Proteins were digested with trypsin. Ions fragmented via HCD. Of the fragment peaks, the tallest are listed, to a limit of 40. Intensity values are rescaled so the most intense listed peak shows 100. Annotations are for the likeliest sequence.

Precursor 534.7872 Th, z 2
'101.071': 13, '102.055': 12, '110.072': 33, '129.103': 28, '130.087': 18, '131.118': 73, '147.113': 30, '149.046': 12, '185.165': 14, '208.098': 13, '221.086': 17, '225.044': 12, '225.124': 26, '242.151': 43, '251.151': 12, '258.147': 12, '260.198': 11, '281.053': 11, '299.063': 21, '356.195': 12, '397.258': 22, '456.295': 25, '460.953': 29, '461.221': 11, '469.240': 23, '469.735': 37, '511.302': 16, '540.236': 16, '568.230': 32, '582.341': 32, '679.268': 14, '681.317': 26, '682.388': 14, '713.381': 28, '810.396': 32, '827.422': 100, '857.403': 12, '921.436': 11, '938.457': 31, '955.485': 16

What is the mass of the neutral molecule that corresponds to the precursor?
The neutral mass is 1067.560 Da, from (m/z − 1.00728) × 2.

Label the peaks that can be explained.
827.422 y7
242.151 b2
469.735 y8-17^2
110.072 imm H
810.396 y7-17
582.341 y5
938.457 y8-17
147.113 y1
129.103 y1-18
713.381 y6
225.124 b2-17
397.258 y3
130.087 y1-17
955.485 y8
511.302 y4
101.071 imm Q
356.195 b3
251.151 internal-HI
260.198 y2

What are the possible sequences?
- IQNMANHIK 99%

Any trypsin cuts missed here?
There are none.

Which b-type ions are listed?
b2 and b3.

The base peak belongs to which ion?
The annotation at m/z 827.422 is y7, which stands for the last 7 residues (NMANHIK), charge 1+.

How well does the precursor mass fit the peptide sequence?
Using the theoretical m/z of 534.7846, one obtains an error of +4.9 ppm.